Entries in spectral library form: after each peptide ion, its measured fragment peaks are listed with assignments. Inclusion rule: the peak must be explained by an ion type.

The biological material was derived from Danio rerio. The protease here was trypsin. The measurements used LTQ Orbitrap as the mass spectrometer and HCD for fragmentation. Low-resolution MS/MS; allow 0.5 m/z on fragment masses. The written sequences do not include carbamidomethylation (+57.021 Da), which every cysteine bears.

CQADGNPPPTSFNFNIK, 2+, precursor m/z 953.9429
Masse 1262.7 Int. 50 <y11 iso1>
Masse 1261.6 Int. 100 <y11>
Masse 1165.5 Int. 21 <y10 iso1>
Masse 1164.7 Int. 30 <y10>
Masse 1067.5 Int. 11 <y9>
Masse 945.0 Int. 13 <precursor-H2O++>
Masse 646.3 Int. 15 <b6>
Masse 631.6 Int. 29 <y11++>
Masse 532.2 Int. 12 <b5>
Masse 475.2 Int. 8 <b4>
Masse 360.2 Int. 18 <b3>
Masse 289.1 Int. 29 <b2>
Masse 147.0 Int. 11 <y1>
Probability correct: 0.99